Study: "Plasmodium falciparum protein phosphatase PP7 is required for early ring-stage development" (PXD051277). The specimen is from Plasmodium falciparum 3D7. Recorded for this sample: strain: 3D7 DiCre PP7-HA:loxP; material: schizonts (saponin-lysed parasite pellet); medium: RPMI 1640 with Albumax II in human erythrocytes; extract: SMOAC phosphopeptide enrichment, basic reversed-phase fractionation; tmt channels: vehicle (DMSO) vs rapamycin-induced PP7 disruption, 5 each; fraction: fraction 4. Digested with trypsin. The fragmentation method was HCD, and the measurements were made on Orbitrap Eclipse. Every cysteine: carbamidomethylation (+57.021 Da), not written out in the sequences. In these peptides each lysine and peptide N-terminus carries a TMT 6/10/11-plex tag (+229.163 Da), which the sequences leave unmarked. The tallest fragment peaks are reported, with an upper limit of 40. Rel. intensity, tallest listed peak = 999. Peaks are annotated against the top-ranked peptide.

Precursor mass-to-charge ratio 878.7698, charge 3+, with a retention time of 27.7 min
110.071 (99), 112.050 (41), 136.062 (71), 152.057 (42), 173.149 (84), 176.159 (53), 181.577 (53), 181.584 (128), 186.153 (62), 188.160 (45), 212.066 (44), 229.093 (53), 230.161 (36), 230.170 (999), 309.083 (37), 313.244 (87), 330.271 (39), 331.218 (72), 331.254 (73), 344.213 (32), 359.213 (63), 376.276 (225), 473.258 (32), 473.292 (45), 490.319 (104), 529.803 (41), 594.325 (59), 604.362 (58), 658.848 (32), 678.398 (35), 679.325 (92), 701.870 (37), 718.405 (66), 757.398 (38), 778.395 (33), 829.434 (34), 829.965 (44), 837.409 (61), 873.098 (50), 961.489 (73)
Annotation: intact tag = 230.170, a1 = 331.218, b1 = 359.213, y1 = 376.276, b2 = 473.258, y2-NH3 = 473.292, y2 = 490.319, b5++ = 529.803, b6++ = 594.325, y3 = 604.362, b7++ = 658.848, y4 = 718.405, y5-H2O = 829.434, b10++ = 837.409, p-NH3+++ = 873.098, y6 = 961.489
Match: ENNNKEENQDNENNNK (confidence 99%)
Precursor error: -0.4 ppm; Bond coverage: 10 of 15; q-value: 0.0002; Order not fixed by the main ion series: N3-K5, N8-D10, N11-E12